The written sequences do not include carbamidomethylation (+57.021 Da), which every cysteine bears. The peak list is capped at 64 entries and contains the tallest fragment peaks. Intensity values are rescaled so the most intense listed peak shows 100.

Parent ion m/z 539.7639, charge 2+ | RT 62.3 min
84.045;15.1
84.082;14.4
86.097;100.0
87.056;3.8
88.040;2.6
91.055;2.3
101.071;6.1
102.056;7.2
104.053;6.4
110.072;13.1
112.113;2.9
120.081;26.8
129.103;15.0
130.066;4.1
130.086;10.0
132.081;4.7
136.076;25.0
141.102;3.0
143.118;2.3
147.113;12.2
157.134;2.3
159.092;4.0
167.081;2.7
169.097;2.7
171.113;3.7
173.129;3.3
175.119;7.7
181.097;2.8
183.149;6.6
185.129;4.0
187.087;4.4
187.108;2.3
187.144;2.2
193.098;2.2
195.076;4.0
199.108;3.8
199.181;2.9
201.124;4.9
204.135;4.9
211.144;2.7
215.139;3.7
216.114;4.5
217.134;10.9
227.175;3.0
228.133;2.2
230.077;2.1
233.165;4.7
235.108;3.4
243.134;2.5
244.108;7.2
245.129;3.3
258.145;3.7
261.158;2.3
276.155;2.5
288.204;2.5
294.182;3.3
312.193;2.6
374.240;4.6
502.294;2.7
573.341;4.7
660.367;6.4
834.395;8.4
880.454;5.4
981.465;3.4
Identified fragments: none made
Sequences that fit: no confident match
Precursor neutral mass: 1077.513 Da

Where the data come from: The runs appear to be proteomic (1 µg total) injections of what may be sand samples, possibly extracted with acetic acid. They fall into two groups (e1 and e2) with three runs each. For digestion, trypsin was used. Fragmentation used: HCD.